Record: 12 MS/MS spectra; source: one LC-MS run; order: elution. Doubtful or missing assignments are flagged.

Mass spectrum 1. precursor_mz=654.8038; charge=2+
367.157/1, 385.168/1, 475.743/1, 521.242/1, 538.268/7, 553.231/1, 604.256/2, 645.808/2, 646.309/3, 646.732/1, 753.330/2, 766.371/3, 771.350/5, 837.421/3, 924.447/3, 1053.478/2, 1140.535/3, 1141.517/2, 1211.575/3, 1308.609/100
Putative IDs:
#1 PASESALDPEHR (confidence 99%)
Molecular formula: C54H85N17O21
Intensity explained: 95%
Backbone bonds with an ion: 7 of 11
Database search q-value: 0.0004
Peak assignments: {"538.268": "y(4)", "766.371": "y(6)", "837.421": "y(7)", "924.447": "y(8)", "1053.478": "y(9)", "1140.535": "y(10)", "1211.575": "y(11)", "385.168": "b(4)", "771.350": "b(8)", "521.242": "y(4)-NH3", "367.157": "b(4)-H2O", "753.330": "b(8)-H2O", "645.808": "precursor-H2O++", "646.309": "precursor-NH3++", "1308.609": "precursor"}

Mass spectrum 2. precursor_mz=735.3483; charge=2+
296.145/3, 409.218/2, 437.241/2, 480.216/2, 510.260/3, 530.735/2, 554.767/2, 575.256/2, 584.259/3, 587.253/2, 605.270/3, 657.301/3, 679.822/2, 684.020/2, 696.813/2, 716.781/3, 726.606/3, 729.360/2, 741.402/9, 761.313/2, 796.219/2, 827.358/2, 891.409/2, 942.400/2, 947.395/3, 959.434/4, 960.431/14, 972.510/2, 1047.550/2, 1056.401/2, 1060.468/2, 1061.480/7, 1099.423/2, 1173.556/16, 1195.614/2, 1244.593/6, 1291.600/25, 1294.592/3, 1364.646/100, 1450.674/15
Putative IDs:
#1 SHALTPNDTNWGR selected as M+1 (confidence 65%)
Peak assignments: {"959.434": "y(8)", "480.216": "y(8)++", "1060.468": "y(9)", "530.735": "y(9)++", "1173.556": "y(10)", "1244.593": "y(11)", "409.218": "b(4)", "510.260": "b(5)", "1294.592": "b(12)", "942.400": "y(8)-NH3", "1364.646": "y(12)-NH3", "960.431": "y(8) isotope", "1061.480": "y(9) isotope"}

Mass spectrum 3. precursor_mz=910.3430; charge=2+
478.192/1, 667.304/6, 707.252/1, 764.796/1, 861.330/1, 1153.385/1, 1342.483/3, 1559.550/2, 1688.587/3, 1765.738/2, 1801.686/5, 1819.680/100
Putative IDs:
#1 YEGGAGGDDDSEPGHDEL (confidence 90%)
Molecular formula: C73H102N20O35
Intensity explained: 93%
Backbone bonds with an ion: 5 of 17
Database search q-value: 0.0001
Peak assignments: {"667.304": "y(6)", "1342.483": "y(13)", "478.192": "b(5)", "707.252": "b(8)", "1153.385": "b(12)", "1559.550": "b(16)", "1688.587": "b(17)", "1819.680": "precursor"}

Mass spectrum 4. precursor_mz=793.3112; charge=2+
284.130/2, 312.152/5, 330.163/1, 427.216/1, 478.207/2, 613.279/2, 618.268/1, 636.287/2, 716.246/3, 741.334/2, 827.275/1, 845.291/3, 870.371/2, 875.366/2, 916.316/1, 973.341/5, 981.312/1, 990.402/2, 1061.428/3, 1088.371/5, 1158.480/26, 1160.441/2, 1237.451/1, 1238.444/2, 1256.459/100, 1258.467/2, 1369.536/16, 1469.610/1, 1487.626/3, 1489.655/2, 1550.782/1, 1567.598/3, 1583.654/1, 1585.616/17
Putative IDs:
#1 DTLPADGAEAS[+79.9663]SDEK (confidence 80%)
#2 DTLPADGAEASS[+79.9663]DEK (confidence 15%)
Too few site-determining ions to place the modification firmly.
Peak assignments, taking the likeliest candidate: {"478.207": "y(4)", "716.246": "y(6)", "845.291": "y(7)", "916.316": "y(8)", "973.341": "y(9)", "1088.371": "y(10)", "1256.459": "y(12)", "1369.536": "y(13)", "330.163": "b(3)", "427.216": "b(4)", "613.279": "b(6)", "741.334": "b(8)", "870.371": "b(9)", "618.268": "y(6)-H3PO4", "827.275": "y(7)-H2O", "875.366": "y(9)-H3PO4", "990.402": "y(10)-H3PO4", "1061.428": "y(11)-H3PO4", "1158.480": "y(12)-H3PO4", "1238.444": "y(12)-H2O", "636.287": "y(13)-H3PO4++", "312.152": "b(3)-H2O", "1585.616": "precursor"}

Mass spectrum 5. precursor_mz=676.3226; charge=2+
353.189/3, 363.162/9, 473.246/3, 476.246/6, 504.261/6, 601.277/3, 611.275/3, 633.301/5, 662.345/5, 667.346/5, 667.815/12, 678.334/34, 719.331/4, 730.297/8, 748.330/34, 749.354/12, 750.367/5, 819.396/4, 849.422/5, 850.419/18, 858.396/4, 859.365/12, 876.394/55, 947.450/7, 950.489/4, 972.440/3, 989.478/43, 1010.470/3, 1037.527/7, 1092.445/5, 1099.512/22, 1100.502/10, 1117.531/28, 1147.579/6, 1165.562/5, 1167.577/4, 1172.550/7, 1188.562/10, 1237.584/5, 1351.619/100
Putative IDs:
#1 YAQLQDEEDLK (confidence 99%)
Molecular formula: C58H90N14O23
Intensity explained: 70%
Backbone bonds with an ion: 8 of 10
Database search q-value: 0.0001
Peak assignments: {"504.261": "y(4)", "633.301": "y(5)", "748.330": "y(6)", "876.394": "y(7)", "989.478": "y(8)", "1117.531": "y(9)", "1188.562": "y(10)", "363.162": "b(3)", "476.246": "b(4)", "719.331": "b(6)", "1092.445": "b(9)", "859.365": "y(7)-NH3", "972.440": "y(8)-NH3", "1099.512": "y(9)-H2O", "1100.502": "y(9)-NH3", "667.815": "precursor-NH3++", "1351.619": "precursor"}

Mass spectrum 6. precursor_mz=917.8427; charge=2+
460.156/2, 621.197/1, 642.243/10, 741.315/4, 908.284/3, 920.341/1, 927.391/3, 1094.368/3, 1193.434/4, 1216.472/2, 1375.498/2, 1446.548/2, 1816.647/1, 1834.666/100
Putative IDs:
#1 SDGEAC[+57.0215]C[+57.0215]QWVGDEGAGH (confidence 90%)
Molecular formula: C72H103N23O30S2
Intensity explained: 95%
Backbone bonds with an ion: 5 of 16
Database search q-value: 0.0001
Peak assignments: {"642.243": "y(7)", "741.315": "y(8)", "927.391": "y(9)", "1375.498": "y(12)", "1446.548": "y(13)", "908.284": "b(8)", "1094.368": "b(9)", "1193.434": "b(10)", "1834.666": "precursor"}

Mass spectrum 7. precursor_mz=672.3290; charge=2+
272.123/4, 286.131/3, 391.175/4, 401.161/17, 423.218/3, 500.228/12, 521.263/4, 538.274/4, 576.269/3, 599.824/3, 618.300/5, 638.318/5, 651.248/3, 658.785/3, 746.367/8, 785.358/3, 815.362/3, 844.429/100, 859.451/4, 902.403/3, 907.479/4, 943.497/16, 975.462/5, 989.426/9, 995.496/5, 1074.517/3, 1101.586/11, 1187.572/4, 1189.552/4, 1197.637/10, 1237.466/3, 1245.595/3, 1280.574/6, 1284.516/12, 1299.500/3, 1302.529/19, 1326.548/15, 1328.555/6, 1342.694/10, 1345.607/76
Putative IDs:
#1 VDADVPANLAAC[+57.0215]K (confidence 30%)
Peak assignments: {"844.429": "y(8)", "943.497": "y(9)", "401.161": "b(4)", "500.228": "b(5)", "521.263": "y(10)-NH3++"}

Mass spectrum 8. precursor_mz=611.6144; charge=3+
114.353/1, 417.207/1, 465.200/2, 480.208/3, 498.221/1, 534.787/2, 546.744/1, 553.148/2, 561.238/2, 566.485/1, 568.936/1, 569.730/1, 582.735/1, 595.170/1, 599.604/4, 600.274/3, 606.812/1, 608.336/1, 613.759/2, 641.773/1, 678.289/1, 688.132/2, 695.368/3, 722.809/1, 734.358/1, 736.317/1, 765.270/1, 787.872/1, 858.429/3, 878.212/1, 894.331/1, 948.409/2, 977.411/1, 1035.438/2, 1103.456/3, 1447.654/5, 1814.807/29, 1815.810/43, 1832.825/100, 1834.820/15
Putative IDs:
#1 EEKPVEPIYSGALGYK, carrying an iron(III) ion in place of three protons (+52.911 Da) at an undetermined site (confidence 40%)
Peak assignments: {"608.336": "y(6)", "695.368": "y(7)", "858.429": "y(8)", "534.787": "y(10)++", "787.872": "y(14)++", "569.730": "b(9)++", "1832.825": "precursor"}

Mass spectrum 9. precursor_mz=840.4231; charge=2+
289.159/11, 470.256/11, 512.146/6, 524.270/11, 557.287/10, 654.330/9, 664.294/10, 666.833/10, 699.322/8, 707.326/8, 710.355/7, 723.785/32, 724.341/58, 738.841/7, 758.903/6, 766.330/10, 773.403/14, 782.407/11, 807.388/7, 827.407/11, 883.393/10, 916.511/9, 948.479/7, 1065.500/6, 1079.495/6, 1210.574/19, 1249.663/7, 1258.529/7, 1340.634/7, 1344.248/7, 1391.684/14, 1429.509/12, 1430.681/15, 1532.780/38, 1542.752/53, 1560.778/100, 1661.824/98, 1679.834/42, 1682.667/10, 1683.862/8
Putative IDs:
#1 QIVESNLDKEYAGIT (confidence 55%)
Peak assignments: {"524.270": "y(5)", "1210.574": "y(11)", "470.256": "b(4)", "557.287": "b(5)", "724.341": "b(13)++", "1560.778": "b(14)", "1430.681": "b(13)-NH3", "1542.752": "b(14)-H2O", "1532.780": "a(14)", "1679.834": "precursor"}

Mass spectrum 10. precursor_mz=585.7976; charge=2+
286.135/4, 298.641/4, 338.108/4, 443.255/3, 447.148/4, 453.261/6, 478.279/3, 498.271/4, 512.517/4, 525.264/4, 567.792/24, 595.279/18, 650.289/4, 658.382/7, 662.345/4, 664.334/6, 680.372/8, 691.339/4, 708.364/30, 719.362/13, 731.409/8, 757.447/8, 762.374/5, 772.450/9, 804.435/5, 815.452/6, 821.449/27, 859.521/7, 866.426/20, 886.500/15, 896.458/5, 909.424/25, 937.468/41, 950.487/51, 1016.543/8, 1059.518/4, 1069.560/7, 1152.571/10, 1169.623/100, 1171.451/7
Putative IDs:
#1 THLQDLIETT (confidence 99%)
Molecular formula: C50H83N13O19
Intensity explained: 28%
Backbone bonds with an ion: 6 of 9
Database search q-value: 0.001
Peak assignments: {"691.339": "y(6)", "1069.560": "y(9)", "595.279": "b(5)", "708.364": "b(6)", "821.449": "b(7)", "950.487": "b(8)", "680.372": "a(6)"}

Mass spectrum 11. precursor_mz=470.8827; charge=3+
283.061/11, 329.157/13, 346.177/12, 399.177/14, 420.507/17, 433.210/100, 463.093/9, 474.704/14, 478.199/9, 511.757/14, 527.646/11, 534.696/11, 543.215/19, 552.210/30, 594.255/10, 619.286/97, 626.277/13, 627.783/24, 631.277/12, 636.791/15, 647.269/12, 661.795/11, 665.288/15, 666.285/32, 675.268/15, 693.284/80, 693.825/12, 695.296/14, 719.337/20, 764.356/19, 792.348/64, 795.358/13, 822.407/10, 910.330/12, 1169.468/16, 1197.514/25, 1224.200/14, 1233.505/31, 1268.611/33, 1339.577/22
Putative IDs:
#1 AAALAELVWSGNR + an iron(III) ion in place of three protons (+52.911 Da) (site open) (confidence 90%)
Peak assignments: {"346.177": "y(3)", "433.210": "y(4)", "619.286": "y(5)", "1197.514": "y(10)", "1339.577": "y(12)", "693.284": "b(7)", "792.348": "b(8)", "329.157": "y(3)-NH3", "626.277": "y(11)-NH3++", "661.795": "y(12)-NH3++", "675.268": "b(7)-H2O"}

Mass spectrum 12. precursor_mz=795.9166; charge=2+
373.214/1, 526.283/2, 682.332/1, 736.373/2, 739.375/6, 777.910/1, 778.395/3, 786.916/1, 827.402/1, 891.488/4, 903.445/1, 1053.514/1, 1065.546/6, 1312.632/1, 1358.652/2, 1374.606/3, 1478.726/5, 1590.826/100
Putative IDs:
#1 LPDSISSLEYLTPR (confidence 90%)
Molecular formula: C71H115N17O24
Intensity explained: 88%
Backbone bonds with an ion: 5 of 13
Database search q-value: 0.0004
Peak assignments: {"373.214": "y(3)", "778.395": "y(6)", "891.488": "y(7)", "1065.546": "y(9)", "739.375": "y(13)++", "526.283": "b(5)", "682.332": "b(7)-H2O", "786.916": "precursor-H2O++", "1590.826": "precursor"}

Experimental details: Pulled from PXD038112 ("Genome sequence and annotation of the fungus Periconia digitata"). Biological source: Periconia digitata. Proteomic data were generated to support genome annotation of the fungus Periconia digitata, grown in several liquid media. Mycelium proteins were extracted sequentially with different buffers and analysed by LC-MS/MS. Conditions of this sample: strain: Y3 (CNCM I-4278); material: mycelium. The peptides come from proteins digested with trypsin. MS used: timsTOF Pro.